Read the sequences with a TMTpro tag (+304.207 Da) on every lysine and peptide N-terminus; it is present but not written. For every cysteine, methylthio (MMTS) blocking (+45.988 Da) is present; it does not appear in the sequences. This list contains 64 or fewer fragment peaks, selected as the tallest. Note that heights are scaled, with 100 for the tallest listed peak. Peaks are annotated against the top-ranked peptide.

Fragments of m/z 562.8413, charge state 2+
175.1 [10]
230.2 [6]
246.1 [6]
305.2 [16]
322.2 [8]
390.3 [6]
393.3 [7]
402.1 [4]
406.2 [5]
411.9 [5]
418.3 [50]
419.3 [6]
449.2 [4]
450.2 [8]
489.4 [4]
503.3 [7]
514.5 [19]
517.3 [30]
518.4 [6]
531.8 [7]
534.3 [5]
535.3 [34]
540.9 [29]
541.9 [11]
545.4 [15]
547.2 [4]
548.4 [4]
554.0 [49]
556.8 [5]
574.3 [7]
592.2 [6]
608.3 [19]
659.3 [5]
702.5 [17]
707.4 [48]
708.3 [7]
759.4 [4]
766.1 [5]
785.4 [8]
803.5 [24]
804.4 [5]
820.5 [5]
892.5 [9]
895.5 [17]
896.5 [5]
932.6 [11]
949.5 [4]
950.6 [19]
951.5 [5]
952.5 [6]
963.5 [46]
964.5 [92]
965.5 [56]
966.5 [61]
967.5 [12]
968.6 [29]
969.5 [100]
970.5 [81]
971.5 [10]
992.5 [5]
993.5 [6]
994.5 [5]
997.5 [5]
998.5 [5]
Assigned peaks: 175.1 -> y1, 322.2 -> y2, 608.3 -> y5, 707.4 -> y6, 418.3 -> b1, 517.3 -> b2, 574.3 -> b3, 702.5 -> b4, 803.5 -> b5, 950.6 -> b6, 406.2 -> y3-NH3, 534.3 -> y4-NH3, 785.4 -> b5-H2O, 932.6 -> b6-H2O, 390.3 -> a1, 489.4 -> a2, 554.0 -> prec-H2O²⁺, 419.3 -> b1 iso1, 518.4 -> b2 iso1, 708.3 -> y6 iso1, 804.4 -> b5 iso1, 951.5 -> b6 iso1
Best candidate: LVGQTFR (almost certain)
Theoretical neutral mass: 1123.6674 Da | Mass error: +0.5 ppm | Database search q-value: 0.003 | From protein: NHS-like protein 2 (NHSL2, Q5HYW2) | Location: 157-163 | Neutral mass: 1123.668 Da | Order not shown by the fragments: none

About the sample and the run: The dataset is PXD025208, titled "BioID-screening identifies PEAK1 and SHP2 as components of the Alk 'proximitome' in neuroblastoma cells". The sample is from Homo sapiens. Recorded for this sample: strain: neuroblastoma cell line expressing inducible ALK-BirA*; material: cells; extract: streptavidin pull-down of biotinylated proteins. Proteolysis was carried out with trypsin. These are CID spectra acquired on Orbitrap Fusion Lumos. Fragment masses are of low resolution, good to about 0.5 m/z.